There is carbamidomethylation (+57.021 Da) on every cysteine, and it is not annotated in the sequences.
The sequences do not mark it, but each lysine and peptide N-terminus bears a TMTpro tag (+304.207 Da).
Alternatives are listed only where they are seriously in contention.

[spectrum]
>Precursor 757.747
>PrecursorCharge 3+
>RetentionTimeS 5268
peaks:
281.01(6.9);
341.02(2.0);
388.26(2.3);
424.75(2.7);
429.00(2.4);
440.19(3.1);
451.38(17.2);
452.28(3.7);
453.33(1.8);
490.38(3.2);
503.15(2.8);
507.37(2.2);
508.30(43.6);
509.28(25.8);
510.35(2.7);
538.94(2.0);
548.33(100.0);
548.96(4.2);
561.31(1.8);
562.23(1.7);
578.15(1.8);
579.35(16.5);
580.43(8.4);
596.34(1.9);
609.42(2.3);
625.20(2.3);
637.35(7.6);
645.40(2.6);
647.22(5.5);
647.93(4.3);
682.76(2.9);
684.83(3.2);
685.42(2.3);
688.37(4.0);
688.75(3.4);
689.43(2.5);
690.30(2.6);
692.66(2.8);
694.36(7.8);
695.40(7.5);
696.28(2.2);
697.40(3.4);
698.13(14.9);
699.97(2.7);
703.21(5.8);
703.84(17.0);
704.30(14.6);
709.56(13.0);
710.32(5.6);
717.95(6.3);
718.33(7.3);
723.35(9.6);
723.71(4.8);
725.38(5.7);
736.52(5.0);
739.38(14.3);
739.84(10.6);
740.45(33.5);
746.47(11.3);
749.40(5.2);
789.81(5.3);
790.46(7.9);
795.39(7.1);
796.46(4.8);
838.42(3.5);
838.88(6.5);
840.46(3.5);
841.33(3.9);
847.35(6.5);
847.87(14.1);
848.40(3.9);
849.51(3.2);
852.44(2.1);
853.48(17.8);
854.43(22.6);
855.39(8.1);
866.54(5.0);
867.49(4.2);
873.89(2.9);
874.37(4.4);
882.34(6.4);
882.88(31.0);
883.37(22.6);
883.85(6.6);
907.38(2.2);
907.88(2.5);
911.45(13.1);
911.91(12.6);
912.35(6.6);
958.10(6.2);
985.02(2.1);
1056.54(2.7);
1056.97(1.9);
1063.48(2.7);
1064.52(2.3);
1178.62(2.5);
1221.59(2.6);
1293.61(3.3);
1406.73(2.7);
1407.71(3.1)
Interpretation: AWYQPLNDIATDAGK (very high)
Explained intensity: 27%
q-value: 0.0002
Species: Streptomyces formicae
Neutral mass: 2270.219 Da
Assigned peaks: y1 = 451.38, y1 M+1 = 452.28, y2 = 508.30, y3-18 = 561.31, y3 = 579.35, y3 M+1 = 580.43, y4 = 694.36, a3 = 697.40, b9^2 = 703.84, b3 = 725.38, b10^2 = 739.38, y5 = 795.39, b4 = 853.48, y6 = 866.54, b13^2 = 882.88, b14^2 = 911.45, b6 = 1063.48

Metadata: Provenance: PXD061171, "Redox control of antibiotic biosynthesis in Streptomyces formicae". Taxonomy: Streptomyces formicae. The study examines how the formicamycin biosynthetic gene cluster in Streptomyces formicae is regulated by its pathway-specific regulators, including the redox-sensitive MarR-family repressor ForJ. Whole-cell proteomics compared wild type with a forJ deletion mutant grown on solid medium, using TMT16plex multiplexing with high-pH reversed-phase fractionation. The sample: material: whole-cell biomass; medium: SFM agar; time: 5 days growth. The sample was digested using trypsin. Recorded with CID fragmentation (instrument: Orbitrap Eclipse). Fragment tolerance: 0.5 m/z.